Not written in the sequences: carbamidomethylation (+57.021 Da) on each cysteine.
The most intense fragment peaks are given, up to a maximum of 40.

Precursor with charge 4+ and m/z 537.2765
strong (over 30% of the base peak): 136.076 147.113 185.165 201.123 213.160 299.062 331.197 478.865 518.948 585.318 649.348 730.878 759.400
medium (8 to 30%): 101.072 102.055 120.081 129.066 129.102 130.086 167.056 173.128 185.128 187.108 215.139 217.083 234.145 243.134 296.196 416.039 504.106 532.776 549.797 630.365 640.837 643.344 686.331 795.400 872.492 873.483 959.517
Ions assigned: 147.113: y1+ +K, 234.145: y2+ +S, 331.197: y3+ +P, 643.344: y6+ +PTN, 549.797: y10++, 585.318: y11++ +A, 649.348: y12++ +Q, 730.878: y13++ +Y, 213.160: b2+ +VL, 686.331: b6+, 129.102: y1-H2O+, 130.086: y1-NH3+, 640.837: y12-NH3++, 296.196: b3-H2O+, 185.165: a2+, 532.776: parent-H2O++++, 215.139: int. LT, 217.083: int. TD, 101.072: immonium Q, 102.055: immonium E, 136.076: immonium Y
Sequence: VLTDEQYQAVRAEPTNPSK - high, 99%
Formula: C92H148N26O33
Calculated monoisotopic mass: 2145.0702 Da
Precursor mass error: +3.1 ppm
Explained intensity: 60%
Cleavages seen: 9 of 18
Taxon: Homo sapiens
Precursor neutral mass: 2145.077 Da

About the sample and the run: The biological material was derived from Homo sapiens. The sample: material: colorectal tissue, microdissected cells (FFPE); clinical group: cancer. Proteins were digested with trypsin. Fragmentation | HCD.